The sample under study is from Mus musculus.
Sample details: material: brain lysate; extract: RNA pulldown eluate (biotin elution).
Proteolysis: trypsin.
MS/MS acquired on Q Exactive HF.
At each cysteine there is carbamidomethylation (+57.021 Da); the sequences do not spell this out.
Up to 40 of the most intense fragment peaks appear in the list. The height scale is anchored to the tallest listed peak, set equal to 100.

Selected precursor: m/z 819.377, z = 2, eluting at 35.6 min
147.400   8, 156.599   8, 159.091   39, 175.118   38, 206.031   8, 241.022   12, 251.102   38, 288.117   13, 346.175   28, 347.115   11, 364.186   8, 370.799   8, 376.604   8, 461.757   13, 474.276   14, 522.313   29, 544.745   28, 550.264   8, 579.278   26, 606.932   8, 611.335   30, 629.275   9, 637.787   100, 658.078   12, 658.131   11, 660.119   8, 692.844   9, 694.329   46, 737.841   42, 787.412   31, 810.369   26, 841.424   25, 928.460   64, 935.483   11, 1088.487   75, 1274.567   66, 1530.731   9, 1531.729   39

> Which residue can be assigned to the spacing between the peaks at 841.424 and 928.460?
The gap is 87.036, which matches serine (S), residue mass 87.032.

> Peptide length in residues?
The peptide has 13 residues.

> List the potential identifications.
YSIWCSTEHGNKR
Reliability: 0.99

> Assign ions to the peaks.
159.091 immonium W, 175.118 y1, 251.102 b2, 346.175 b3-18, 347.115 internal WC, 364.186 b3, 474.276 y4, 544.745 y9^2+, 550.264 b4, 611.335 y5, 629.275 y10-17^2+, 637.787 y10^2+, 694.329 y11^2+, 737.841 y12^2+, 810.369 prec-18^2+, 841.424 y7, 928.460 y8, 1088.487 y9, 1274.567 y10